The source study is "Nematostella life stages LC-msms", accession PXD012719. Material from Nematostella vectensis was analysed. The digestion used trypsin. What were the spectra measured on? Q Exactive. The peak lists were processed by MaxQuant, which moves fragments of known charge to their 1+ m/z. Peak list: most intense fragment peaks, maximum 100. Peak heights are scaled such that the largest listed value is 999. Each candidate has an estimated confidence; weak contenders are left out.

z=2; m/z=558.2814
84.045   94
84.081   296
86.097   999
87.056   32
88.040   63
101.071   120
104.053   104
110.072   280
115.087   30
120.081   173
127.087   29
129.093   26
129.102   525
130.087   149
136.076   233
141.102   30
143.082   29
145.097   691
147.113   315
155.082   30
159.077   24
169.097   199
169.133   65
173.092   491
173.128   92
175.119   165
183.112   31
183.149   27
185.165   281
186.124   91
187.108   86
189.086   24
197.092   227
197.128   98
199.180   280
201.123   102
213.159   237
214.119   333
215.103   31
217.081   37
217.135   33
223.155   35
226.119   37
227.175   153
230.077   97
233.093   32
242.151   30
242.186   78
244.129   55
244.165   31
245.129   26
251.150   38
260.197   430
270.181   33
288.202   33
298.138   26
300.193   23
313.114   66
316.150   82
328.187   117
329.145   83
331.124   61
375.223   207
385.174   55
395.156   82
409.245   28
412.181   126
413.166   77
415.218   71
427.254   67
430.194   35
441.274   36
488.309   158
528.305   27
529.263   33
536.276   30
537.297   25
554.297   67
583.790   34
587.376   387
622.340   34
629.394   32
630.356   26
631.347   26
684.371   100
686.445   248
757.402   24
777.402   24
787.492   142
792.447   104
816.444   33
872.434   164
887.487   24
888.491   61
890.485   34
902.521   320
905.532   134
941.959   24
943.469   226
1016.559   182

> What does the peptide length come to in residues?
Length: 10 residues.

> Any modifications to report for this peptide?
No, none to report.

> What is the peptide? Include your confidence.
TAAGMFQYVK 0.99

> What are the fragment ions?
147.11  y_1 +K
409.25  y_3 +YV
684.37  y_5 +FQ
872.43  y_7 +GM
943.47  y_8 +A
173.09  b_2 +TA
244.13  b_3 +A
129.10  y_1-H2O
130.09  y_1-NH3
155.08  b_2-H2O
226.12  b_3-H2O
145.10  a_2
84.05  imm. Q-NH3
84.08  imm. K-NH3
101.07  imm. Q
104.05  imm. M
120.08  imm. F
136.08  imm. Y